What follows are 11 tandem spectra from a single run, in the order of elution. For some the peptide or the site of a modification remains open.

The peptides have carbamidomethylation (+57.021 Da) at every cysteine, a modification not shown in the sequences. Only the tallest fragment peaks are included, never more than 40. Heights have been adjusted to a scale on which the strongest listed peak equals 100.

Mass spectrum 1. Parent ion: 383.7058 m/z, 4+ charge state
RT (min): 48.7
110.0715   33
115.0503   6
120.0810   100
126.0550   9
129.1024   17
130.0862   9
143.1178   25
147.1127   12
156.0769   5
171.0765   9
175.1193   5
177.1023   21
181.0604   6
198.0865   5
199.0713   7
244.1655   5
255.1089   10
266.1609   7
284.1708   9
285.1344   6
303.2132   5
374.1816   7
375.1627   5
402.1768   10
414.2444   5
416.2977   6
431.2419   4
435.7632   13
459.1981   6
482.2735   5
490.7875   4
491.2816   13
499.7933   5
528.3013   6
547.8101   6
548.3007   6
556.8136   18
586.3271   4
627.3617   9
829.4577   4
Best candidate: QSGFGGQTK(me)PVFHK
Est. probability: 0.90
Explained intensity: 73%; Bond coverage: 8 of 13; From protein: 60S ribosomal protein L44 (NEMVEDRAFT_v1g188356, A7SD22); Position in protein: 47-60; Order taken from the database: Q1-F4, T8-K9, P10-V11
Annotation:
147.1127 y1
284.1708 y2
431.2419 y3
627.3617 y5
435.7632 y7++
499.7933 y8++
528.3013 y9++
556.8136 y10++
129.1024 y1-H2O
130.0862 y1-NH3
266.1609 y2-H2O
490.7875 y8-H2O++
491.2816 y8-NH3++
547.8101 y10-H2O++
548.3007 y10-NH3++
198.0865 b2-H2O
199.0713 b2-NH3
255.1089 b3-H2O
402.1768 b4-H2O
459.1981 b5-H2O
115.0503 GG internal
244.1655 TK(me) internal
285.1344 FH internal
110.0715 imm H
120.0810 imm F

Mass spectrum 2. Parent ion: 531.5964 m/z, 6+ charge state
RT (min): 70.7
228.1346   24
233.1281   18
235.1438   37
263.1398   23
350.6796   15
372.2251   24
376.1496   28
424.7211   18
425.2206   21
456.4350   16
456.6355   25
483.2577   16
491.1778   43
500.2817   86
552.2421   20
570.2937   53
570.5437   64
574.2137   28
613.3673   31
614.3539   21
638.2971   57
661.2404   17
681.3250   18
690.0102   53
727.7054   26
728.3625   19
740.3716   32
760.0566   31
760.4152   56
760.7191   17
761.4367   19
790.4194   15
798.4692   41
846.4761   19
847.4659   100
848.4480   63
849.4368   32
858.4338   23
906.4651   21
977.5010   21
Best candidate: NLPYDDTSPISQHHVFFAHAYKDQPGAK at M+1
Est. probability: 0.90
Explained intensity: 36%; Bond coverage: 10 of 27; Order taken from the database: N1-L2, P3-S8, S11-H13, H14-V15, F16-H19, Y21-D23, P25-K28
Annotation:
372.2251 y4
500.2817 y5
906.4651 y8
977.5010 y9
740.3716 y13++
858.4338 y15++
690.0102 y18+++
727.7054 y19+++
760.0566 y20+++
228.1346 b2
483.2577 y5-NH3
849.4368 y15-H2O++
376.1496 PYD internal
491.1778 PYDD internal

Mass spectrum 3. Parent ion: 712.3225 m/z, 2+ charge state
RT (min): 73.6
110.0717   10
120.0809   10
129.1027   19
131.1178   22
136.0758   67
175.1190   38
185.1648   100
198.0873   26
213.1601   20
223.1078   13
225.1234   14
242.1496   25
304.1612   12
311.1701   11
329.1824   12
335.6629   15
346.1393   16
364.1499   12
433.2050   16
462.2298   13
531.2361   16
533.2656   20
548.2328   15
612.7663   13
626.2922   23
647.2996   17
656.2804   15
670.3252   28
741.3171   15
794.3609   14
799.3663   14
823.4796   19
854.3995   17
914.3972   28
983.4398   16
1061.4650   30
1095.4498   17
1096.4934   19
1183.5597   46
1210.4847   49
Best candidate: VIDGDEFVDEER at M+1
Est. probability: 0.99
Explained intensity: 34%; Bond coverage: 8 of 11; From protein: Uncharacterized protein (NEMVEDRAFT_v1g211304, A7SF37); Position in protein: 1224-1235; Order taken from the database: V1-I2, G4-E6
Annotation:
175.1190 y1
304.1612 y2
433.2050 y3
548.2328 y4
647.2996 y5
794.3609 y6
1095.4498 y9
1210.4847 y10
213.1601 b2
185.1648 a2
120.0809 imm F

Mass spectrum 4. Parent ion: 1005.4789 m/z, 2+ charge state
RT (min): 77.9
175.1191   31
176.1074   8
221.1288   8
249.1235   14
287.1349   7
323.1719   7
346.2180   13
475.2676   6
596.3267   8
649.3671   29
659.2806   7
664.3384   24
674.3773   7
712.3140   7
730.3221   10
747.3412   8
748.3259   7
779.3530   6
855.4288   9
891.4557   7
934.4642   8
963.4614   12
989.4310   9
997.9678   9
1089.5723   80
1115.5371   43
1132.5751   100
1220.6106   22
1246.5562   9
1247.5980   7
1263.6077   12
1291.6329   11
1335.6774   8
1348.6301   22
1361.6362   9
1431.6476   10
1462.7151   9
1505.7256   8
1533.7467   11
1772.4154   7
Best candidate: FTGQAGNAMPTSCVLEK(carb)R
Est. probability: 0.40
Annotation:
175.1191 y1
346.2180 y2
475.2676 y3
934.4642 y7
1132.5751 y9
1263.6077 y10
1505.7256 y13
249.1235 b2
747.3412 b8
1115.5371 y9-NH3
1431.6476 y12-NH3
659.2806 b7-NH3
730.3221 b8-NH3
221.1288 a2
287.1349 TGQ internal

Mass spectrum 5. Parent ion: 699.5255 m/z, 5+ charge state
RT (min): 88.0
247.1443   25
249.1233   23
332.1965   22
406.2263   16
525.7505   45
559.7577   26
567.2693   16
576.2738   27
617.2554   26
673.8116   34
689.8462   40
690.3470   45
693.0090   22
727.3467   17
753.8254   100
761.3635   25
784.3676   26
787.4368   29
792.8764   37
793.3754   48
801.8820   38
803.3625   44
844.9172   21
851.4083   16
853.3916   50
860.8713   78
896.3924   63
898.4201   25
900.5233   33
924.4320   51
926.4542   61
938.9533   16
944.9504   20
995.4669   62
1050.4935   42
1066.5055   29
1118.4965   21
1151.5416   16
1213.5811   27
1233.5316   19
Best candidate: EFGGGHIKDELFGTNVADVCLDGYHSHMTSAK at M+1
Est. probability: 0.90
Explained intensity: 48%; Bond coverage: 11 of 31; From protein: ADF-H domain-containing protein (NEMVEDRAFT_v1g181605, A7RT59); Position in protein: 111-142; Order taken from the database: E1-N15, G23-Y24, S26-M28, T29-K32
Annotation:
406.2263 y4
761.3635 y7
898.4201 y8
1118.4965 y10
559.7577 y10++
1233.5316 y11
673.8116 y12++
753.8254 y13++
803.3625 y14++
860.8713 y15++
896.3924 y16++
801.8820 b15++
851.4083 b16++
924.4320 b9-NH3
792.8764 b15-H2O++
793.3754 b15-NH3++
249.1233 a2

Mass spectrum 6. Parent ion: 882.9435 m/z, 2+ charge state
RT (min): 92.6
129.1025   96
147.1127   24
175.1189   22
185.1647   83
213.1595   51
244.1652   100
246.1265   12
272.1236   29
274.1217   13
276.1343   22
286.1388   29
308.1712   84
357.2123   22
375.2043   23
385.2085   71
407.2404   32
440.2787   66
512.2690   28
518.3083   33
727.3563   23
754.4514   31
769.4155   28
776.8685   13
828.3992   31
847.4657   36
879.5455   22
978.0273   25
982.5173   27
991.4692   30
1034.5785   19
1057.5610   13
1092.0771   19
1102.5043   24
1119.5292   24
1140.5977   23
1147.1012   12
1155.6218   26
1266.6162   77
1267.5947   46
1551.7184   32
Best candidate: IVGDIFQYTSQHMPK at M+1
Est. probability: 0.99
Explained intensity: 58%; Bond coverage: 11 of 14; From protein: methylmalonyl-CoA mutase (NEMVEDRAFT_v1g238314, A7RHJ6); Position in protein: 236-250; Order taken from the database: I1-V2, G3-D4, S10-Q11
Annotation:
147.1127 y1
244.1652 y2
375.2043 y3
512.2690 y4
727.3563 y6
828.3992 y7
991.4692 y8
1119.5292 y9
1266.6162 y10
1551.7184 y13
213.1595 b2
385.2085 b4
129.1025 y1-H2O
1102.5043 y9-NH3
185.1647 a2
357.2123 a4
272.1236 VGD internal
276.1343 FQ internal
286.1388 GDI internal

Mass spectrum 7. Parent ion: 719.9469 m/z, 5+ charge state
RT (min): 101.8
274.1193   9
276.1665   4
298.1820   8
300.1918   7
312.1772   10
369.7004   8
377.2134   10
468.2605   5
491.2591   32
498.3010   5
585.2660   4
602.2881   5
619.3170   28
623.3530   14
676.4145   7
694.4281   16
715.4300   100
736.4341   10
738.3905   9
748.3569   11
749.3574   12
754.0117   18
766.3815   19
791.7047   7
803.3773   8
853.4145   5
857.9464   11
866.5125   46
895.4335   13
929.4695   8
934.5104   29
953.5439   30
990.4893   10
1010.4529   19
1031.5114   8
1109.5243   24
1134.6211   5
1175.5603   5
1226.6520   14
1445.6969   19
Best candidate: NPNTNNLGLEHMGIEMDKGGHIIVDEFQNTTR at M+1
Est. probability: 0.65
Other contenders: N(deam)PNTNNLGLEHMGIEMDKGGHIIVDEFQNTTR, probability 0.10; NPNTN(deam)NLGLEHMGIEMDKGGHIIVDEFQNTTR, probability 0.05
Annotation (best match):
276.1665 y2
377.2134 y3
491.2591 y4
619.3170 y5
766.3815 y6
895.4335 y7
1010.4529 y8
1109.5243 y9
857.9464 y15++
754.0117 b21+++
791.7047 b22+++
602.2881 y5-NH3
749.3574 y6-NH3

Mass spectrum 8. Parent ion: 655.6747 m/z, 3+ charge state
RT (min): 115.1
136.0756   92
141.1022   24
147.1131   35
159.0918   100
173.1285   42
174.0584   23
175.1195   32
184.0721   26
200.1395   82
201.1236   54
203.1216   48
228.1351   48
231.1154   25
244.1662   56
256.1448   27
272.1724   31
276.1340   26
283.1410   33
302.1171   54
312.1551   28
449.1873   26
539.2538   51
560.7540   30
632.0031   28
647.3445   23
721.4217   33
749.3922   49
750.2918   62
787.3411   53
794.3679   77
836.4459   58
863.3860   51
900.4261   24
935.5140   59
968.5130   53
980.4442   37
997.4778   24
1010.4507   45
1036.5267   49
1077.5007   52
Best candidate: APN(deam)ALPEVLKDWEWAPK
Est. probability: 0.30
Other contenders: APNALPEVLKDWEWAPK at M+1, probability 0.05
Annotation (best match):
147.1131 y1
244.1662 y2
749.3922 y12++
141.1022 a2
159.0918 imm W

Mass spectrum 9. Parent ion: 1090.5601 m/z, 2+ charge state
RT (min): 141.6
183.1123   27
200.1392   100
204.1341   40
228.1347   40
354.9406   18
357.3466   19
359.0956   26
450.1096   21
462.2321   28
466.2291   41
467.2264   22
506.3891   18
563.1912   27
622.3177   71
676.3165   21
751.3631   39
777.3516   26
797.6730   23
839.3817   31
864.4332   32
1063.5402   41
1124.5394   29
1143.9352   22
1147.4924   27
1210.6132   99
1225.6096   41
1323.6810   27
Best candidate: QVLSANNEIFAQIEGVFDGK at M+1
Est. probability: 0.85
Explained intensity: 59%; Bond coverage: 9 of 19; From protein: Hypoxia up-regulated protein 1 (NEMVEDRAFT_v1g172038, A7SM46); Position in protein: 314-333; Order taken from the database: Q1-V2, L3-E8, A11-Q12, G15-V16, F17-D18, G19-K20
Annotation:
204.1341 y2
466.2291 y4
622.3177 y6
751.3631 y7
864.4332 y8
1063.5402 y10
1210.6132 y11
1323.6810 y12
228.1347 b2
839.3817 b8-NH3
200.1392 a2

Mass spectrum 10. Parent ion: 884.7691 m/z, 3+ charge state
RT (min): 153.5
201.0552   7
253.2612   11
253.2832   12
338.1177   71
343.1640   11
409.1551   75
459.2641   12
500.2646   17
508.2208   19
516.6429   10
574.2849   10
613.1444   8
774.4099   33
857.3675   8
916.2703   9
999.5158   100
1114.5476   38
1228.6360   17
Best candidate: (carb)-MYAVTETPFLTQIDPQSLDVQGR
Est. probability: 0.40
Annotation:
459.2641 y4
574.2849 y5
774.4099 y7
999.5158 y9
500.2646 y9++
1114.5476 y10
338.1177 b2
409.1551 b3
508.2208 b4

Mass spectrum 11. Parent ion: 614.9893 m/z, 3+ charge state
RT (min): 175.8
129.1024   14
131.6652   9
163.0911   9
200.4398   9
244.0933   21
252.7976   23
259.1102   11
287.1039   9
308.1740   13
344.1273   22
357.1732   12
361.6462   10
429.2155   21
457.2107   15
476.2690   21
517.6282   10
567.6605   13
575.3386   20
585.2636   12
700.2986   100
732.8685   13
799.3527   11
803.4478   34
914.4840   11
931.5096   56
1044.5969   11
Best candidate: (+26)-MEGLQDVIQDIVSEIK
Est. probability: 0.85
Explained intensity: 79%; Bond coverage: 10 of 15; From protein: Vitellogenin (NEMVEDRAFT_v1g205229, A7S177); Position in protein: 768-783; Order taken from the database: M1-E2, D10-I11, S13-K16
Annotation:
476.2690 y4
575.3386 y5
803.4478 y7
931.5096 y8
1044.5969 y9
287.1039 b2
344.1273 b3
457.2107 b4
585.2636 b5
700.2986 b6
799.3527 b7
129.1024 y1-H2O
914.4840 y8-NH3
259.1102 a2
429.2155 a4
244.0933 QD internal
357.1732 LQD internal

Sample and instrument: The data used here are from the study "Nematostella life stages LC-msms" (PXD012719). The sample originates from Nematostella vectensis. Proteolysis: trypsin. The spectra come from Q Exactive, and fragmentation was by HCD.